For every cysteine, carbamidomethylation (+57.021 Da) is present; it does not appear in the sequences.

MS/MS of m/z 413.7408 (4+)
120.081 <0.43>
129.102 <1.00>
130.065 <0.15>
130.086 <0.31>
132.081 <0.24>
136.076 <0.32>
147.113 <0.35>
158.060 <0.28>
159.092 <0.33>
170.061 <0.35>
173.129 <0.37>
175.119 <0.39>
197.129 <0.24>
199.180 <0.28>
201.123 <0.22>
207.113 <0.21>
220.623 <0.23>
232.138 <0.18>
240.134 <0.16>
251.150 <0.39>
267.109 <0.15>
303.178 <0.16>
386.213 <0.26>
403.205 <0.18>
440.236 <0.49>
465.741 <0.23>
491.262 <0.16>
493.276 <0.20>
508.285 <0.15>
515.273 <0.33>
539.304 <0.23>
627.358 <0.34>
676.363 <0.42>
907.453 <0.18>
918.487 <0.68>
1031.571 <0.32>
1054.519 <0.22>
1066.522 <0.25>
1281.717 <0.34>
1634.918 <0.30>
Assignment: KLEHLIIEHVHQR
Confidence in the match: 99%
Chemical formula: C74H122N24O19
Monoisotopic mass: 1650.9318 Da
Precursor mass error: +1.4 ppm
Explained intensity: 33%
Bond coverage: 10 of 12
Taxon: Nematostella vectensis
Residues the ladder does not order: K1-E3
Annotation:
175.119 y1
220.623 y3^2
303.178 y2
403.205 y6^2
440.236 y3
491.262 b4-NH3
493.276 b12^3
508.285 b4
539.304 y4
676.363 y5
918.487 y7
1031.571 y8
1281.717 y10

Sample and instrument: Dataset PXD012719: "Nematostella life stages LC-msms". This one is from Nematostella vectensis. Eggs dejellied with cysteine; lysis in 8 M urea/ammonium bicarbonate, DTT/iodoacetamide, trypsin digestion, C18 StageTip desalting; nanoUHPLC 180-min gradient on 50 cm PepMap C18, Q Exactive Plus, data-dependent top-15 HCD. Proteins were proteolysed with trypsin. Where isotope peaks gave a fragment's charge, it was converted to its singly charged m/z.